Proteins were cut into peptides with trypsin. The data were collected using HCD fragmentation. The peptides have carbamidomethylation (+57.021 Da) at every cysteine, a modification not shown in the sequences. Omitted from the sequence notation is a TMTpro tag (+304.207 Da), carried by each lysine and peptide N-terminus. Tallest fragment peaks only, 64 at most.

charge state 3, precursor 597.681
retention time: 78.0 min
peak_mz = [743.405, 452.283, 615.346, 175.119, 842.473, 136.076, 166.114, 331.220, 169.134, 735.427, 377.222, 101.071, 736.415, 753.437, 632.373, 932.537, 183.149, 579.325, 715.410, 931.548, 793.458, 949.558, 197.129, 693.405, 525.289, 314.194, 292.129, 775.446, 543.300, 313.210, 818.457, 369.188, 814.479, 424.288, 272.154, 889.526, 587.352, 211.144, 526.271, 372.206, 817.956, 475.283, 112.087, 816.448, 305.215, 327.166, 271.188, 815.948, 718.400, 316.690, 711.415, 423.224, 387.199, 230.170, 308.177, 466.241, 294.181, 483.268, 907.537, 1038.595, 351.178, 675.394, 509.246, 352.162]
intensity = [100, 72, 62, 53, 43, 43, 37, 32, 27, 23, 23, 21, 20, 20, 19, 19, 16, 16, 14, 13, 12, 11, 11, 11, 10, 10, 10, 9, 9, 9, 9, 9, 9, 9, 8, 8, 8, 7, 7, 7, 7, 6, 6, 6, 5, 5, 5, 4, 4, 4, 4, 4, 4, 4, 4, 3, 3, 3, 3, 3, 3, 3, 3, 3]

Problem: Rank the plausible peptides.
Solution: FYQVPVPLPDRR - 99%

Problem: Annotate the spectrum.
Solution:
* 101.071 = immonium Q
* 112.087 = immonium R-NH3
* 136.076 = immonium Y
* 166.114 = y2++
* 169.134 = internal VP-CO
* 175.119 = y1
* 183.149 = internal PL-CO
* 197.129 = internal VP
* 211.144 = internal PL
* 272.154 = y4++
* 292.129 = internal YQ
* 294.181 = internal PVP
* 305.215 = tag ion
* 313.210 = y2-H2O
* 314.194 = y2-NH3
* 331.220 = y2
* 369.188 = internal PDR
* 377.222 = y6++
* 423.224 = internal PLPD
* 424.288 = a1
* 452.283 = b1
* 475.283 = y8++
* 525.289 = y4-H2O
* 526.271 = y4-NH3
* 543.300 = y4
* 579.325 = internal PLPDR
* 587.352 = a2
* 615.346 = b2
* 715.410 = a3
* 735.427 = y6-H2O
* 736.415 = y6-NH3
* 743.405 = b3
* 753.437 = y6
* 814.479 = a4
* 842.473 = b4
* 931.548 = y8-H2O
* 932.537 = y8-NH3
* 949.558 = y8
* 1038.595 = b6